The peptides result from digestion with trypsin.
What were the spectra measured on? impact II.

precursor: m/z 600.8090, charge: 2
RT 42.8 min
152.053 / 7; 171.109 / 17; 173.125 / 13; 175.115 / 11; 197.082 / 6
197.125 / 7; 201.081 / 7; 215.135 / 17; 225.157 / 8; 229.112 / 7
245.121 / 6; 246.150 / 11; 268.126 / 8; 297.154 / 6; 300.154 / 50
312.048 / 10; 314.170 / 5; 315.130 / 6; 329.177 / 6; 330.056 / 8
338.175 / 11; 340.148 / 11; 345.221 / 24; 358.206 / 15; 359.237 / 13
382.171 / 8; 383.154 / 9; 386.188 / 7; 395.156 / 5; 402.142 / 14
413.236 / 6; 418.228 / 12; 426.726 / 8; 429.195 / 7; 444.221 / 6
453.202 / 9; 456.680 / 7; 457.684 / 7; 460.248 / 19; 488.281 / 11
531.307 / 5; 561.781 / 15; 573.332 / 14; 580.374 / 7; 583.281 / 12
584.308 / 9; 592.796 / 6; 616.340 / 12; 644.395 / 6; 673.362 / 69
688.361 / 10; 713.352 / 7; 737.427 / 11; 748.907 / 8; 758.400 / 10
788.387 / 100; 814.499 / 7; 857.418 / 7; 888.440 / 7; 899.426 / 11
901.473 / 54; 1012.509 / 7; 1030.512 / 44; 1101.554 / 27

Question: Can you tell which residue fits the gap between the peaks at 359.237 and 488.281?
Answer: The residue matching the gap of 129.044 is glutamate (E), residue mass 129.043.

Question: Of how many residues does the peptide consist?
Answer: The peptide has 11 residues.

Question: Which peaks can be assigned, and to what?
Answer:
y3 +LAR	359.237
y4 +E	488.281
y5 +Q	616.340
y6 +G	673.362
y7 +D	788.387
y8 +L	901.473
y9 +E	1030.512
y10 +A	1101.554
b3 +VAE	300.154
b4 +L	413.236
b7 +DGQ	713.352
y7-NH3²⁺	386.188
y9-H2O	1012.509
internal AEL	314.170
internal GQE	315.130
internal AELD	429.195

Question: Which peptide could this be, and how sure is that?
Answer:
1) VAELDGQELAR (0.99)

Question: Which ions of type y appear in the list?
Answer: y3, y4, y5, y6, y7, y8, y9 and y10.

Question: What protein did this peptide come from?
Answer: Major capsid protein (gp32, A9J7B7), residues 114 to 124.

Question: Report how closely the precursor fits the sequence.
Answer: Error -9.3 ppm vs. calculated m/z 600.8146.

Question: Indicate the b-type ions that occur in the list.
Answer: b3, b4 and b7.